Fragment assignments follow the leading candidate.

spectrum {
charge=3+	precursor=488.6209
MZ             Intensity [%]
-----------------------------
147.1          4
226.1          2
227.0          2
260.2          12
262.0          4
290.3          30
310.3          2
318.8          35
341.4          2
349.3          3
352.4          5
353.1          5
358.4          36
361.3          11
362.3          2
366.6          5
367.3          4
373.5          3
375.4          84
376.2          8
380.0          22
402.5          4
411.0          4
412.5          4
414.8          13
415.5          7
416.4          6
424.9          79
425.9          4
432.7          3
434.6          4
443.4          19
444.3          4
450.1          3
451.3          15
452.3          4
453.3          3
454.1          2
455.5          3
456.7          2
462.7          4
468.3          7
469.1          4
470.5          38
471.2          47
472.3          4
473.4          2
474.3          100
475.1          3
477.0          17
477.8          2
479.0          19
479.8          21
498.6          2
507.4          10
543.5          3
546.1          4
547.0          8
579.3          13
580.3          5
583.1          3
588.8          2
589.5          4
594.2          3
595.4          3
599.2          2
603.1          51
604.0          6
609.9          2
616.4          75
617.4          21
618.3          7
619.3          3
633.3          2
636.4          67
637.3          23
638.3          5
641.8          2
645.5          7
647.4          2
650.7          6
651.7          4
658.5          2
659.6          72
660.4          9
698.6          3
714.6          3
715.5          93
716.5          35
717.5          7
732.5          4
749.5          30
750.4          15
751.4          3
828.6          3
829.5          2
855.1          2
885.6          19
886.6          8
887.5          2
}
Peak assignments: 147.1 is y1, 260.2 is y2, 290.3 is b5^2+, 318.8 is b6^2+, 358.4 is y6^2+, 375.4 is b7^2+, 414.8 is y7^2+, 424.9 is b8^2+, 443.4 is y8^2+, 451.3 is b4, 452.3 is b4 iso1, 507.4 is y9^2+, 579.3 is b5, 580.3 is b5 iso1, 603.1 is b11^2+, 616.4 is y5, 617.4 is y5 iso1, 636.4 is b6, 637.3 is b6 iso1, 659.6 is b12^2+, 715.5 is y6, 716.5 is y6 iso1, 749.5 is b7, 750.4 is b7 iso1, 828.6 is y7, 829.5 is y7 iso1, 885.6 is y8, 886.6 is y8 iso1
Matches:
- HTLVQGLVENLLK [99%]
Error: -6.7 ppm
Bond coverage: 7 of 12
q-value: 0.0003

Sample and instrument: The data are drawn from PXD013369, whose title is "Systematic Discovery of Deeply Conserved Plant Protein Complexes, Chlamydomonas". Sample origin: Chlamydomonas reinhardtii. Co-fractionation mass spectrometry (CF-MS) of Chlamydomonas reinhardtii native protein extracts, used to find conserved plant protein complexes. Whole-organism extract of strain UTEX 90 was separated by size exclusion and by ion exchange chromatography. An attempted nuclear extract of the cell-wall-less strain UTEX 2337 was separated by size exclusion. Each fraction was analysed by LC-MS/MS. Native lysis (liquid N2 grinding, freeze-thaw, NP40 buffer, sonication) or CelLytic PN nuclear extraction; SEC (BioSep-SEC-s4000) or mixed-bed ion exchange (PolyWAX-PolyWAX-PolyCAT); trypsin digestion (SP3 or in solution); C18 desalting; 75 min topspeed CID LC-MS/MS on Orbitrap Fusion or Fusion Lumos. Digest: trypsin. The fragment scans are low resolution (about ±0.5 m/z).